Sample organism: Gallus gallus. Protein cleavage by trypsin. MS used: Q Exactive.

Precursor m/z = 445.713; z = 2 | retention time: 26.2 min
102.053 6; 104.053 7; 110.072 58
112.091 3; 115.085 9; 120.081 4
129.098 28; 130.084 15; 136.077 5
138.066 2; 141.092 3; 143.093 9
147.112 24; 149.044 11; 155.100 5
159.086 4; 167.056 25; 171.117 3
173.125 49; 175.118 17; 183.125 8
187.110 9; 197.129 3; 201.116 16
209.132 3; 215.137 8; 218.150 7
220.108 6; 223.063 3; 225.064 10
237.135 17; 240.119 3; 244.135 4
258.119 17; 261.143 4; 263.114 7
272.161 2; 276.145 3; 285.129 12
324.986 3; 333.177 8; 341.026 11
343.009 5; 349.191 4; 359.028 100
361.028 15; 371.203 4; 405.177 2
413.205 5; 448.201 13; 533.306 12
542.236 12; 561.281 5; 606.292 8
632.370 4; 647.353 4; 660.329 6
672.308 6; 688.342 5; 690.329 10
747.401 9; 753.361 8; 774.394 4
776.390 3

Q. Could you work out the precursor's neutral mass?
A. 889.411 Da, the result of (m/z minus 1.00728) times 2.

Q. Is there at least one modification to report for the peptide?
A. No reportable modification.

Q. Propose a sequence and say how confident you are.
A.
1. HFGAEMAK 99%

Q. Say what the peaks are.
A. 102.053 = imm. E | 104.053 = imm. M | 110.072 = imm. H | 120.081 = imm. F | 130.084 = y1-NH3 | 147.112 = y1 | 218.150 = y2 | 349.191 = y3 | 405.177 = internal FGAE | 542.236 = b5 | 606.292 = y6 | 753.361 = y7

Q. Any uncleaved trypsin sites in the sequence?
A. Missed sites: 0.

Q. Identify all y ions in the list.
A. y1, y2, y3, y6 and y7.

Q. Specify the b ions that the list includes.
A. b5.

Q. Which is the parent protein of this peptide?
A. B-TFIID TATA-box binding protein associated factor 1 (BTAF1, A0A1D5P1T4), residues 1030 to 1037.